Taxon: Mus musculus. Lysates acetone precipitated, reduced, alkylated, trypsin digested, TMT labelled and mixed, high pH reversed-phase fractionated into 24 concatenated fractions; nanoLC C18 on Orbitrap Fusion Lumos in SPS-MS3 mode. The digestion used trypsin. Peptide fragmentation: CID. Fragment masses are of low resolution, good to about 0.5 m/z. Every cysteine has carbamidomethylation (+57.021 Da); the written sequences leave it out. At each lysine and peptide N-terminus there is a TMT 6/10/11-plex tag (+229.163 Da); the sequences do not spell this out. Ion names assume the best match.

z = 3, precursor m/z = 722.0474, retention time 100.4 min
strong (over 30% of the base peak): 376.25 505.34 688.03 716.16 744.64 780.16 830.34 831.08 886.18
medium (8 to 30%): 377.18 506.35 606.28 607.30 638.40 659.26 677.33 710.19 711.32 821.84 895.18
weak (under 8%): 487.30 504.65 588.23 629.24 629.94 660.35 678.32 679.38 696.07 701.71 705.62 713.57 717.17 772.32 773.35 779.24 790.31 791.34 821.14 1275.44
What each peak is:
- 886.18: b14-H2O++
- 780.16: b12++
- 716.16: parent-H2O+++
- 688.03: b10++
- 744.64: b11++
- 830.34: b13++
- 376.25: y1
- 505.34: y2
- 606.28: y3
- 677.33: y4
- 659.26: y4-H2O
- 638.40: b9++
- 821.84: b13-H2O++ or b13-NH3++
- 377.18: y1 M+1
- 895.18: b14++
- 506.35: y2 M+1
- 607.30: y3 M+1
- 790.31: y5
- 678.32: y4 M+1
- 629.24: b9-H2O++
- 588.23: y3-H2O
- 772.32: y5-H2O
- 487.30: y2-H2O
- 791.34: y5 M+1
- 1275.44: b9
Candidates, best first: {"VEEVEEDSEVLATEK": "90%"}
Chemical formula: C87[13C]8H156N18[15N]2O36
Matched intensity: 85%
Backbone bonds with an ion: 6 of 14
From protein: A-kinase anchor protein 12 (Akap12, Q9WTQ5)
Position in protein: 1052-1066
Protein's organism: Mus musculus
Precursor neutral mass: 2163.120 Da
Stretches of unproven order: V1-E9